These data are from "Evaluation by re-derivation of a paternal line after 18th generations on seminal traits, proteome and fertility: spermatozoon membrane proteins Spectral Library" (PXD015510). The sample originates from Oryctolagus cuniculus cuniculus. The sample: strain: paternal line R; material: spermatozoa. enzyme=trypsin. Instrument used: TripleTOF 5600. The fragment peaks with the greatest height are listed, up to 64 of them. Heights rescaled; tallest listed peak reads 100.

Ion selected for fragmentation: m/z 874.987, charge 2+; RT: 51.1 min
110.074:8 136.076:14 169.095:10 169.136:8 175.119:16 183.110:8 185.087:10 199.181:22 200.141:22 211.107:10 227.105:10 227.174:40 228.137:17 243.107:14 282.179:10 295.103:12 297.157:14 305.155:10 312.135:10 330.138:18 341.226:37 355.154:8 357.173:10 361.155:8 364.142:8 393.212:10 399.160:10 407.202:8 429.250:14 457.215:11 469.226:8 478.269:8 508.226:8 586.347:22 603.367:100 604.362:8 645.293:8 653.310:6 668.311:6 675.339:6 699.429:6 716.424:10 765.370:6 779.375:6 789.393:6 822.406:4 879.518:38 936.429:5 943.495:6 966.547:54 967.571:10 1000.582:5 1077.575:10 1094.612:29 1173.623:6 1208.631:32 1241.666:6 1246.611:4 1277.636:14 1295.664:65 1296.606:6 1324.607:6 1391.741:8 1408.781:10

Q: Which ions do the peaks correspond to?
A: y1 +R = 175.119, y5 = 603.367, y7 +YI = 879.518, y8 +S = 966.547, y9 +Q = 1094.612, y10 +N = 1208.631, y11 +S = 1295.664, y12 +L = 1408.781, b2 +IL = 227.174, b3 +N = 341.226, y5-NH3 = 586.347, y6-NH3 = 699.429, y9-NH3 = 1077.575, y12-NH3 = 1391.741, a2 = 199.181, internal LN-CO = 200.141, internal LN = 228.137, internal PALF = 429.250, immonium Y = 136.076

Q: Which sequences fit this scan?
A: ILNLSNQSYIPALFR (99%)

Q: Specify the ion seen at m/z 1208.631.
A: mz=1208.631; ion=y10; description=the last 10 residues (NQSYIPALFR), charge 1+

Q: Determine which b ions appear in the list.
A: b2 and b3.